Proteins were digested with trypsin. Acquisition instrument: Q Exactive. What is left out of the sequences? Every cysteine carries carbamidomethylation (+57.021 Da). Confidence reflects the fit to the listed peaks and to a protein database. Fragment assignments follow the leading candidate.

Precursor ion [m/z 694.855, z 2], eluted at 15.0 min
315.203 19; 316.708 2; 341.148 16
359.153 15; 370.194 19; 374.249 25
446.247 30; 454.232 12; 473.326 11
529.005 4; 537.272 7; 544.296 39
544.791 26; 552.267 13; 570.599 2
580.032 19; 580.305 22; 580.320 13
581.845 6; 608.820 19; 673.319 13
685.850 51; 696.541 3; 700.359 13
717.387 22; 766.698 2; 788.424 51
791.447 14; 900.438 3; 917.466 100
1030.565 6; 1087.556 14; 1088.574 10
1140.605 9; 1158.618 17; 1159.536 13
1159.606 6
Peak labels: 374.249 (y3) | 473.326 (y4) | 717.387 (y6) | 788.424 (y7) | 917.466 (y8) | 1030.565 (y9) | 1087.556 (y10) | 544.296 (y10^2) | 1158.618 (y11) | 359.153 (b4) | 700.359 (y6-NH3) | 900.438 (y8-NH3) | 1140.605 (y11-H2O) | 341.148 (b4-H2O) | 454.232 (b5-H2O) | 685.850 (precursor-H2O^2)
Candidate: ETAGIEAEDVAKR
ID confidence: very strong, 99%
PTMs: none
Elemental formula: C57H97N17O23
Theoretical neutral mass: 1387.6943 Da
Explained intensity: 61%
Cleavages seen: 8 of 12
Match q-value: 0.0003
From protein: Glycine cleavage system P protein (CHLRE_12g534800v5, A8IVM9)
Position in protein: 897-909
Protein's organism: Chlamydomonas reinhardtii
Measured neutral mass: 1387.695 Da
Residues the ladder does not order: E1-T2, E8-D9, A11-R13